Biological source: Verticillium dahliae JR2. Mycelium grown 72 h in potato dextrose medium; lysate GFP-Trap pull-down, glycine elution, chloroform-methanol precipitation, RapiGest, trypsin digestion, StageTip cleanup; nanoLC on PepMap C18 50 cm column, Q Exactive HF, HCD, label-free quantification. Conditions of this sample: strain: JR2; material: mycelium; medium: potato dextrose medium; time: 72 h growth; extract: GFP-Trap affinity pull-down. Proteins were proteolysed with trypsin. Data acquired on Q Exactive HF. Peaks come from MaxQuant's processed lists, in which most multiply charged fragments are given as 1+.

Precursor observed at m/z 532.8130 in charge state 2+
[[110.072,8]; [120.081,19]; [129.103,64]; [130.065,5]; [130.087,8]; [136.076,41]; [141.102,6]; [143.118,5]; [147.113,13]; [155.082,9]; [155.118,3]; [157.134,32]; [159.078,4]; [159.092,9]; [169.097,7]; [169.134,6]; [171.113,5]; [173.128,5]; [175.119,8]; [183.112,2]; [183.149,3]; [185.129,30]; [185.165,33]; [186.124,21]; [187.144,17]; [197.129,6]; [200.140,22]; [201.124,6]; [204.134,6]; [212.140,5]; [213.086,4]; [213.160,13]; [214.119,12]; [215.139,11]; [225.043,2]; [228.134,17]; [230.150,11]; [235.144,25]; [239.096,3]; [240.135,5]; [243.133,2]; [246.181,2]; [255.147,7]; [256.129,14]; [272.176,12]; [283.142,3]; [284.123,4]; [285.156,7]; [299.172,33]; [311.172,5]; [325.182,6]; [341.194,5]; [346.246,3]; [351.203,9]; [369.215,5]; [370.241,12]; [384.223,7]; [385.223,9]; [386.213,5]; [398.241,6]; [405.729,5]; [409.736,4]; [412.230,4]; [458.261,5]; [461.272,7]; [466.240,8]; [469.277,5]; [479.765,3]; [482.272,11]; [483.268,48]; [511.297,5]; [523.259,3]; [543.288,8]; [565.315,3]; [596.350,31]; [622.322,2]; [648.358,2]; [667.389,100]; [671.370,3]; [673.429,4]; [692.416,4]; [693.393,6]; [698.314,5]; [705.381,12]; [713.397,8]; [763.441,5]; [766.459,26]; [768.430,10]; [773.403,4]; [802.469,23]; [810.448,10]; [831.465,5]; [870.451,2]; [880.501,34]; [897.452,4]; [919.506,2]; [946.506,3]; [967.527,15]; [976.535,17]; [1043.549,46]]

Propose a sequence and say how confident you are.
- ALNVALPGGPR (99%)

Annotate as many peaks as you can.
157.134 = a2 | 175.119 = y1 | 185.129 = b2 | 255.147 = y2-NH3 | 285.156 = int. NVA | 299.172 = b3 | 386.213 = y4 | 398.241 = b4 | 466.240 = y5-NH3 | 469.277 = b5 | 483.268 = y5 | 596.350 = y6 | 667.389 = y7 | 766.459 = y8 | 880.501 = y9

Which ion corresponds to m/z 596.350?
m/z 596.350 is labelled y6, which refers to the last 6 residues (LPGGPR), charge 1+.